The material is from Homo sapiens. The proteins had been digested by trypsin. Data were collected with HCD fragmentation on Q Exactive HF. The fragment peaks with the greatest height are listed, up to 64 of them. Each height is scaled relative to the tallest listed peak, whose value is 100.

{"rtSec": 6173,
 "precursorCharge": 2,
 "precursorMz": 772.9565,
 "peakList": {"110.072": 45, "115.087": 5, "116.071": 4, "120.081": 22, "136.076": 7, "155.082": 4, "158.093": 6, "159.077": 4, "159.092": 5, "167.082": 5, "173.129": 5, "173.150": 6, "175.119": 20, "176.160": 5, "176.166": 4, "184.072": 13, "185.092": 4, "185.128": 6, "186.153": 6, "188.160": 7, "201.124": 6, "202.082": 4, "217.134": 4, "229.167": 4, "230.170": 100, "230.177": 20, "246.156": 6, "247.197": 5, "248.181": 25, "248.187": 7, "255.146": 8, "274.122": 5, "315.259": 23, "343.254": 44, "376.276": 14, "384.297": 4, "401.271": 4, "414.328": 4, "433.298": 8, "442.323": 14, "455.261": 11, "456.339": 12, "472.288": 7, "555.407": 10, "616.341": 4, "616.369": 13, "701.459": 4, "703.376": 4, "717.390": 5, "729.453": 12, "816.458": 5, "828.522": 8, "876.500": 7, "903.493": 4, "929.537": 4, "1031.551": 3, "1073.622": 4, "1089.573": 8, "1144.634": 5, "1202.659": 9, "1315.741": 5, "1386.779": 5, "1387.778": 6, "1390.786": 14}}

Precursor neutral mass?
First m/z − 1.00728, then × 2: 1543.898 Da.

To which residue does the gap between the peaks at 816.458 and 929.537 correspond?
The spacing comes out at 113.079. That corresponds to leucine or isoleucine (L/I), residue mass 113.084.

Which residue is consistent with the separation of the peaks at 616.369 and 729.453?
The residue matching the gap of 113.084 is leucine or isoleucine (L/I), residue mass 113.084.

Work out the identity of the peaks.
  158.09 y1-NH3
  175.12 y1
  230.17 intact tag
  315.26 a1
  343.25 b1
  455.26 y4-NH3
  456.34 b2
  472.29 y4
  616.34 y6
  616.37 b3
  701.46 a4
  717.39 y7
  729.45 b4
  816.46 y8
  828.52 b5
  929.54 y9
  1073.62 b8
  1089.57 y10
  1202.66 y11

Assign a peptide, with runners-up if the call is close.
  (tmt)-LIC(cam)LVTGSPSIR [99%]

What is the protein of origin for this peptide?
Aspartate--tRNA ligase, mitochondrial (DARS2, Q6PI48), residues 588 to 599.